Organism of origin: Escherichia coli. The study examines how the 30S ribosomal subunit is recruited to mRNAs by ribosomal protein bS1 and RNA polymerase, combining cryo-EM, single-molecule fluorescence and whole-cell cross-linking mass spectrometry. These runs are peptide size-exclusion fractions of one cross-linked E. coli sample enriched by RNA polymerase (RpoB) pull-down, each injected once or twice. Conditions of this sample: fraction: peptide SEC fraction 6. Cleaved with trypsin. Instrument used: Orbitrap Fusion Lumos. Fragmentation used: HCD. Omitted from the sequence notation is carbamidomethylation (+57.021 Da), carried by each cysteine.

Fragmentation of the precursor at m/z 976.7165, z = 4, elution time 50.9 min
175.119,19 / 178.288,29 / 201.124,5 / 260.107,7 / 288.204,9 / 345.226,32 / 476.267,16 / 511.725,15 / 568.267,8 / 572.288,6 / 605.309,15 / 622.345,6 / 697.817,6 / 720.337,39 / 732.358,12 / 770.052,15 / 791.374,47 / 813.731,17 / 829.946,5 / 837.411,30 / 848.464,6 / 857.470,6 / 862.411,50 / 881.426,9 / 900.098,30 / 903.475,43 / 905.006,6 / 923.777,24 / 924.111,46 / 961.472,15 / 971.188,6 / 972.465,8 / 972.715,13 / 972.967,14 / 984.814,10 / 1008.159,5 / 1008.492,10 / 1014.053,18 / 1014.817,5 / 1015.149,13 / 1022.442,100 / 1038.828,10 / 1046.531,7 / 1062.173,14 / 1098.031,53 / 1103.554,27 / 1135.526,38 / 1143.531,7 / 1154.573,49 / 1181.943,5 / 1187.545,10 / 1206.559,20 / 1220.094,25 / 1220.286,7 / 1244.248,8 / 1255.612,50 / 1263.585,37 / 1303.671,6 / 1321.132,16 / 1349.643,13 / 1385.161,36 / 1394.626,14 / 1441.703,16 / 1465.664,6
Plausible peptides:
* AMQQILSQPHRPTAVFCGGDIMAMGALCAADEMGLR - very high
Modified residues: only the fixed ones; Elemental formula: C163H267N49O50S6; Calculated mass: 3902.8181 Da; Share of listed intensity explained: 85%; Bond coverage: 19 of 35; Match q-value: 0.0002; Protein's organism: Escherichia coli; Measured neutral mass: 3902.837 Da; Residues the ladder does not order: A1-I5, L6-V15, C17-D20
Annotated peaks: 1022.442 -> y9+, 1098.031 -> b20++, 862.411 -> y8+, 1255.612 -> b23++, 1154.573 -> b21++, 791.374 -> y7+, 924.111 -> b26+++ M+1, 903.475 -> b16++, 720.337 -> y6+, 1135.526 -> y10+, 1263.585 -> y12+, 1385.161 -> b26++, 345.226 -> y3+, 900.098 -> b25+++, 837.411 -> b23+++, 1220.094 -> b22++, 923.777 -> b26+++, 1206.559 -> y11+, 175.119 -> y1+, 813.731 -> b22+++, 1321.132 -> b24++, 476.267 -> y4+, 1441.703 -> b27++, 961.472 -> b27+++, 770.052 -> b21+++, 511.725 -> y9++, 605.309 -> y5+, 1062.173 -> b30+++, 972.967 -> parent-NH3++++ M+2, 1394.626 -> y13+, 972.715 -> parent-NH3++++ M+1, 1015.149 -> b28+++ M+1, 1349.643 -> b25++, 732.358 -> b20+++, 288.204 -> y2+, 972.465 -> parent-NH3++++, 568.267 -> y10++, 1143.531 -> b32+++, 260.107 -> int. MQ, 1465.664 -> y14+, 572.288 -> b5+, 697.817 -> y13++, 201.124 -> int. LS, 1014.817 -> b28+++, 829.946 -> b15++